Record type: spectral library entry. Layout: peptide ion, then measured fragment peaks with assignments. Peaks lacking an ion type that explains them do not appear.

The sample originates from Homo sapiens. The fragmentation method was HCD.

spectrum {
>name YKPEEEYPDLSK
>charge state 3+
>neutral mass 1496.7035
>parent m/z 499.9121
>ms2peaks
mz 129.103 intensity 30 [y1-H2O]
mz 130.087 intensity 2 [y1-NH3]
mz 136.077 intensity 86 [imm Y]
mz 147.114 intensity 3 [y1]
mz 185.094 intensity 3 [int(PD-CO)]
mz 199.108 intensity 4 [int(PE-CO)]
mz 213.088 intensity 21 [int(PD)]
mz 227.104 intensity 11 [int(PE)]
mz 234.147 intensity 16 [y2]
mz 280.159 intensity 32 [y5^2+]
mz 292.168 intensity 10 [b2]
mz 326.173 intensity 5 [int(PDL)]
mz 347.232 intensity 17 [y3]
mz 356.148 intensity 14 [int(PEE)]
mz 413.208 intensity 3 [int(PDLS)]
mz 462.259 intensity 13 [y4]
mz 485.190 intensity 19 [int(PEEE)]
mz 541.300 intensity 4 [y5-H2O]
mz 559.312 intensity 100 [y5]
mz 722.380 intensity 10 [y6]
mz 759.330 intensity 4 [b6-NH3]
mz 776.350 intensity 17 [b6]
mz 851.413 intensity 3 [y7]
}
Conf.: confident

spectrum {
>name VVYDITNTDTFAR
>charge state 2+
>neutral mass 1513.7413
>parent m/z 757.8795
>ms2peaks
mz 120.081 intensity 5 [imm F]
mz 136.076 intensity 31 [imm Y]
mz 171.150 intensity 68 [a2]
mz 175.120 intensity 8 [y1]
mz 199.145 intensity 56 [b2]
mz 216.098 intensity 9 [int(TN)]
mz 246.156 intensity 6 [y2]
mz 251.103 intensity 3 [int(YD-CO)]
mz 279.098 intensity 21 [int(YD)]
mz 362.210 intensity 3 [b3]
mz 378.167 intensity 16 [int(VYD)]
mz 392.182 intensity 8 [int(YDI)]
mz 393.227 intensity 6 [y3]
mz 477.236 intensity 25 [b4]
mz 491.249 intensity 6 [int(VYDI)]
mz 494.275 intensity 23 [y4]
mz 609.301 intensity 12 [y5]
mz 710.346 intensity 21 [y6]
mz 807.366 intensity 8 [y7-NH3]
mz 824.391 intensity 42 [y7]
mz 907.424 intensity 7 [y8-H2O]
mz 908.411 intensity 14 [y8-NH3]
mz 925.439 intensity 100 [y8]
mz 1038.524 intensity 35 [y9]
mz 1136.529 intensity 5 [y10-NH3]
mz 1153.554 intensity 41 [y10]
mz 1298.610 intensity 5 [y11-H2O]
mz 1299.598 intensity 6 [y11-NH3]
mz 1316.617 intensity 53 [y11]
}
Conf.: confident